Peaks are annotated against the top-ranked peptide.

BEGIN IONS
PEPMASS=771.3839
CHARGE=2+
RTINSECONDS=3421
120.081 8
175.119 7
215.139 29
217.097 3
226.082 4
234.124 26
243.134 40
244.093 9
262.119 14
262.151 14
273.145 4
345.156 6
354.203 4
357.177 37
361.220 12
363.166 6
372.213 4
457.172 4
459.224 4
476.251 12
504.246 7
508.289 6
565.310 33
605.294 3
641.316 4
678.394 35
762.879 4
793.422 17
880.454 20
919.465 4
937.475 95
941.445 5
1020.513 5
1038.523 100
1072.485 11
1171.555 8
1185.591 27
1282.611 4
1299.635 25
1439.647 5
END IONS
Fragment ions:
120.081 → imm F
175.119 → y1+
215.139 → a2+
226.082 → internal-EN-H2O
234.124 → internal-NF-CO
243.134 → b2+
244.093 → internal-EN
262.119 → internal-NF
262.151 → y2+
345.156 → internal-NFT-H2O
357.177 → b3+
361.220 → y3+
363.166 → internal-NFT
476.251 → a4+
504.246 → b4+
508.289 → y4+
565.310 → y5+
605.294 → b5+
641.316 → y12-H2O++
678.394 → y6+
762.879 → precursor-NH3++
793.422 → y7+
880.454 → y8+
919.465 → y9-H2O+
937.475 → y9+
1020.513 → y10-H2O+
1038.523 → y10+
1185.591 → y11+
1282.611 → y12-NH3+
1299.635 → y12+
Interpretation: LENFTGSDIGFVSR - 0.99
Modified residues: none; Elemental formula: C68H104N18O23; Monoisotopic mass: 1540.7522 Da; Protein match: Peptidyl-prolyl cis-trans isomerase (SMUL_2042, A0AA86APA5); Location: 376-389

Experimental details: Organisms in this study: Sulfurospirillum multivorans and Sulfurospirillum cavolei NBRC 109482. Digest: trypsin. Measured on Orbitrap Fusion (HCD).